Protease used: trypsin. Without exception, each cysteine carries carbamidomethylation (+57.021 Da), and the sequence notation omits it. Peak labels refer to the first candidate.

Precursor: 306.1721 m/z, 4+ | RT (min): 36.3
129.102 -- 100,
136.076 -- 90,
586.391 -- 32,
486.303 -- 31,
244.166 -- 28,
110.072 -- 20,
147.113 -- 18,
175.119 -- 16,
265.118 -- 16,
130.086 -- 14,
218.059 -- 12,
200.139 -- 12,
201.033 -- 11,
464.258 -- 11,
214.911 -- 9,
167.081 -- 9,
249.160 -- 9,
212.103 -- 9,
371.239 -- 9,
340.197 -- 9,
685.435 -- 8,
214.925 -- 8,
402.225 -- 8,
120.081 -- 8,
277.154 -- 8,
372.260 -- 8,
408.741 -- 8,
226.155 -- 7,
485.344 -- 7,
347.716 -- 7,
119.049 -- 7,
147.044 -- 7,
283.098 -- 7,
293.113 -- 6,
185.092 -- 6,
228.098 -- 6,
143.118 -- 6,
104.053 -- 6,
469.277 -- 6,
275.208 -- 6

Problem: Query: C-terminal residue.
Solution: Lysine, i.e. K.

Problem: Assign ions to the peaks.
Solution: 104.053 is immonium M; 129.102 is y1-H2O+; 130.086 is y1-NH3+; 136.076 is immonium Y; 147.113 is y1+; 249.160 is a2+; 275.208 is y2+; 277.154 is b2+; 340.197 is int. KPN; 371.239 is y3-H2O+; 408.741 is y7++; 464.258 is y8-H2O++; 469.277 is y4-NH3+; 486.303 is y4+; 685.435 is y6+

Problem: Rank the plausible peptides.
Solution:
1) LYEMAKPNKK: 99%

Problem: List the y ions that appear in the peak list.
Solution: y1, y2, y4, y6 and y7.